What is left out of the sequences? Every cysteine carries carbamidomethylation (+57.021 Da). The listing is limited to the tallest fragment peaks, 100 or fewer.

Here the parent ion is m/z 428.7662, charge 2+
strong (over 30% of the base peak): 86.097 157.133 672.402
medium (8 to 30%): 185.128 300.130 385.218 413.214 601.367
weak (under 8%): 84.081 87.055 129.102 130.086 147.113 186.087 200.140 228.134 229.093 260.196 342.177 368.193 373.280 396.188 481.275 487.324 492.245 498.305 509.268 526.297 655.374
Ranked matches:
* ALANNILK [high, 99%]
Chemical formula: C38H69N11O11
Precursor mass error: +0.1 ppm
Explained intensity: 93%
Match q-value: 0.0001
Source protein: ZW10 C-terminal helical domain-containing protein (SMACR_03975, A0A8S9A4C1)
Residues: 89-96
Observed mass: 855.518 Da
Stretches of unproven order: A1-L2
Assignments:
  84.081 imm. K-NH3
  86.097 imm. L/I
  87.055 imm. N
  129.102 y1-H2O+
  130.086 y1-NH3+
  147.113 y1+
  157.133 a2+
  185.128 b2+
  186.087 AN internal
  200.140 NI-CO internal
  228.134 NI internal
  229.093 NN internal
  260.196 y2+
  300.130 ANN internal
  342.177 NNI internal
  373.280 y3+
  413.214 LANN internal
  487.324 y4+
  601.367 y5+
  655.374 y6-NH3+
  672.402 y6+

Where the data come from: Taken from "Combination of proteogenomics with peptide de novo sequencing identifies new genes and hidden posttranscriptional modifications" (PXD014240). Sample: Sordaria macrospora. Recorded for this sample: strain: R19027 (wild type); genotype: wild type; genome: PRJNA391581; material: mycelium; time: 7 days; medium: BMM liquid medium; method: trypsin digestion, pH 8. Proteolytic enzyme: trypsin.